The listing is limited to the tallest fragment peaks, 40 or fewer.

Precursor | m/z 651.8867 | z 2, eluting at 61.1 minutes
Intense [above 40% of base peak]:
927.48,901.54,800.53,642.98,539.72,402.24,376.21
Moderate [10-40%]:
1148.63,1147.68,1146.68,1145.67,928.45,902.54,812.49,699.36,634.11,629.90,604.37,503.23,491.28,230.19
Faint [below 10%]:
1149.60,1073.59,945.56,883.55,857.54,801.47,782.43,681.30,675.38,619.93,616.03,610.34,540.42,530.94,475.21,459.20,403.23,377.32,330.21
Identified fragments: 376.21 is y1, 491.28 is y2, 604.37 is y3, 800.53 is y5, 901.54 is y6, 402.24 is b2, 503.23 is b3, 699.36 is b5, 812.49 is b6, 927.48 is b7, 782.43 is y5-H2O, 883.55 is y6-H2O, 681.30 is b5-H2O, 475.21 is a3, 642.98 is p-H2O^2+, 377.32 is y1 isotope, 403.23 is b2 isotope, 801.47 is y5 isotope, 902.54 is y6 isotope, 928.45 is b7 isotope
Likeliest peptide: (tmt)-GDTPVLDK(tmt), 98%
Precursor error: -0.6 ppm
Matched intensity: 68%
Bond coverage: 5 of 7
Protein match: C-Jun-amino-terminal kinase-interacting protein 3 (MAPK8IP3, Q9UPT6)
Residues: 866-873

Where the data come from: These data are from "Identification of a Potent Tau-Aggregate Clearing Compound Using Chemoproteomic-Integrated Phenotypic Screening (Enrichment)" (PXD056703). Organism(s): Homo sapiens. The sample: strain: SH-SY5Y; material: cell lysate; extract: streptavidin enrichment of probe-labelled proteins. Protease for the digest: trypsin. The fragmentation method was CID, and the measurements were made on Orbitrap Fusion Lumos. Fragments were measured at unit resolution, so match them within 0.5 m/z.